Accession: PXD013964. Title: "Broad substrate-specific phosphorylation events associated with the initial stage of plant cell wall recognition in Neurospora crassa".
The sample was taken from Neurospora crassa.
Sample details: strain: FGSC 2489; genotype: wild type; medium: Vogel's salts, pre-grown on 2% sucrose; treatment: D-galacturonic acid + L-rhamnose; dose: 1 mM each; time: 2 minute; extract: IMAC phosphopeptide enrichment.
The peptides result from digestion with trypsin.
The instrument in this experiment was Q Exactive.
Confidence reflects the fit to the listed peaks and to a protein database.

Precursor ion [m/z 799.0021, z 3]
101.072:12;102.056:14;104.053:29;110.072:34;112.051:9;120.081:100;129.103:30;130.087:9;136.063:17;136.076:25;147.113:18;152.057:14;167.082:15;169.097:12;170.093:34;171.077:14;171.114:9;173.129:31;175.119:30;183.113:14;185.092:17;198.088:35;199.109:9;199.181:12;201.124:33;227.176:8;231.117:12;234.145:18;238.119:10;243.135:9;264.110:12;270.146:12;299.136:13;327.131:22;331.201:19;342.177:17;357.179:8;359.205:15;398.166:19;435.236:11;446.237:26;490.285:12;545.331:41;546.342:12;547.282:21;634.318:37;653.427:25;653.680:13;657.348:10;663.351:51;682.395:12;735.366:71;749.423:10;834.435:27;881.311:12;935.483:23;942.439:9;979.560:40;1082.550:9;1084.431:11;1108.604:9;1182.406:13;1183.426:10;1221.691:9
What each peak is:
imm. F	120.08
y7	735.37
y6	634.32
imm. H	110.07
y1	175.12
imm. M	104.05
y8	834.44
y4	446.24
imm. Y	136.08
y9	935.48
y5	547.28
y3-NH3	342.18
y3	359.21
imm. E	102.06
b10	1182.41
b3-H3PO4	264.11
b10-H3PO4	1084.43
y10	1082.55
int. LEN	357.18
Call: S(ph)GHLENYADDMFTVTSTSPSR (0.90); or SGHLENY(ph)ADDMFTVTSTSPSR (0.05)
The peaks do not settle the modification site.
PTMs: phosphorylation on S1
Chemical formula: C97H148N27O40PS
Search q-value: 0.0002
Protein: threonine--tRNA ligase (NCU03129, Q7SFW6)
Location: 118-138
Precursor neutral mass: 2393.984 Da